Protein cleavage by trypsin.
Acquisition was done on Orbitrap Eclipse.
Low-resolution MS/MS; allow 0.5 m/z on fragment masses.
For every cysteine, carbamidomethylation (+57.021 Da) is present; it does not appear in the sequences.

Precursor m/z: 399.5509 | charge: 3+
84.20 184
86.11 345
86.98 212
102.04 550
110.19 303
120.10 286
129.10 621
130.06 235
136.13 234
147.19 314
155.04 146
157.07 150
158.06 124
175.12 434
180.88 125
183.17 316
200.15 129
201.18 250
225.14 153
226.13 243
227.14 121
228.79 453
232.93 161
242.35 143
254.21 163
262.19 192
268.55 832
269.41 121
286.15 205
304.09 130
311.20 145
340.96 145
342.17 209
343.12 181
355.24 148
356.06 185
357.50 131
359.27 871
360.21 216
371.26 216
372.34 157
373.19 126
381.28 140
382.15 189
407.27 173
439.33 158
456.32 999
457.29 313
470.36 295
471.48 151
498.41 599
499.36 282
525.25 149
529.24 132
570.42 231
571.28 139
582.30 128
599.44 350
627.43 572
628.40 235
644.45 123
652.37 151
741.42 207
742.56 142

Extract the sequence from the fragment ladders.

Precursor record: m/z 399.5509 | charge 3+ | neutral mass 1195.631 Da.

Reading the y ions from the C-terminus, with water plus a proton (19.018) as the start:
y1 175.12: +156.10 = R
y2 262.19: +87.07 = S
y3 359.27: +97.08 = P
y4 456.32: +97.05 = P
y5 570.42: +114.10 = N
Final y -> MH+: 626.22 = a stretch that the mass alone does not identify

b fragments, read from the N-terminus, starting with one proton (1.007):
b(n) 498.41: +497.40 = a stretch that the mass alone does not identify
b(n) 627.43: +129.02 = E
b(n) 741.42: +113.99 = N

What the steps support is [497.40]ENPPSR; they leave the rest open.

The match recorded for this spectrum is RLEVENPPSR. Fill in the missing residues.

- RLEV: calculated 497.296, observed 497.40
Calculated mass 1195.631 Da; observed 1195.631 Da.

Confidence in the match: firm
Explained peaks:
m/z 175.12: y1
m/z 262.19: y2
m/z 359.27: y3
m/z 456.32: y4
m/z 228.79: y4^2
m/z 570.42: y5
m/z 200.15: b3^2
m/z 498.41: b4
m/z 627.43: b5
m/z 741.42: b6
m/z 439.33: y4-17
m/z 381.28: b3-18
m/z 129.10: a1
m/z 470.36: a4
m/z 371.26: a3 or b6^2
m/z 86.11: imm(L/I)
m/z 360.21: y3 13C
m/z 457.29: y4 13C
m/z 628.40: b5 13C